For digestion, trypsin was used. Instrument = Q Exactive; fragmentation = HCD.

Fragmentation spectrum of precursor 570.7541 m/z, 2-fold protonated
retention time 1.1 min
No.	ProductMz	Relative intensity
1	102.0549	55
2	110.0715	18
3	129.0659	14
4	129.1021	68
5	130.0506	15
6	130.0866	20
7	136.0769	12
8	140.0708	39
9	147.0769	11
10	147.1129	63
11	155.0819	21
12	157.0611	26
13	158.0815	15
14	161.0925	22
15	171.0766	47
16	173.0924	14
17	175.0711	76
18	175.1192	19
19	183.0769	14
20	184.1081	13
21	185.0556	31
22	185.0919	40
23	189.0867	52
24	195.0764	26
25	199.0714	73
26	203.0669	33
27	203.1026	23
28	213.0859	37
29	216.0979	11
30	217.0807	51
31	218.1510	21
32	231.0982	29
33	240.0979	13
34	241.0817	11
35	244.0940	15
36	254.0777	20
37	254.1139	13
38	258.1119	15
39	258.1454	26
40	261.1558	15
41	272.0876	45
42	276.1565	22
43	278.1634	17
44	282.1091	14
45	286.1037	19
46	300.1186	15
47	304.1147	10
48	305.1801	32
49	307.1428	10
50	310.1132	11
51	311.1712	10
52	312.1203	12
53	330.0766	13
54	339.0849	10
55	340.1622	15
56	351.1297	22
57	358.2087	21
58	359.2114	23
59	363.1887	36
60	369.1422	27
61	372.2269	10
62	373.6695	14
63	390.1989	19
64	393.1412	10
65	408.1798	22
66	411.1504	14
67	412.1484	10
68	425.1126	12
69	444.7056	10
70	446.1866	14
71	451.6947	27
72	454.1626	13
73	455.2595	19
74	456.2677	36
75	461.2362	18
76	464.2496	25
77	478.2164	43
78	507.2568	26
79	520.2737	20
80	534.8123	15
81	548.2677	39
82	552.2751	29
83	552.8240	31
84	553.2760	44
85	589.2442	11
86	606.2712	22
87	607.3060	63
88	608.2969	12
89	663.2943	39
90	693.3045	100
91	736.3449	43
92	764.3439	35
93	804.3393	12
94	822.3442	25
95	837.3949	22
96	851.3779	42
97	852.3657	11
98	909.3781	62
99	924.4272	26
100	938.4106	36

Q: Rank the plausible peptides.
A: ESSTESSQSAK, 99%

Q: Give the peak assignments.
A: 102.0549 is a1; 129.1021 is y1-H2O; 130.0866 is y1-NH3; 147.1129 is y1; 189.0867 is a2; 199.0714 is b2-H2O; 217.0807 is b2; 218.1510 is y2; 286.1037 is b3-H2O; 304.1147 is b3; 305.1801 is y3; 520.2737 is y5; 607.3060 is y6; 736.3449 is y7; 837.3949 is y8; 924.4272 is y9

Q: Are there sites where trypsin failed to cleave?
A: No missed sites.

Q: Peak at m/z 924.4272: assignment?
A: At m/z 924.4272 the ion is y9, which denotes the last 9 residues (STESSQSAK), charge 1+.

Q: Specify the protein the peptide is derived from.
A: Chloride channel CLIC-like protein 1 (CLCC1, Q96S66, Homo sapiens), residues 485 to 495.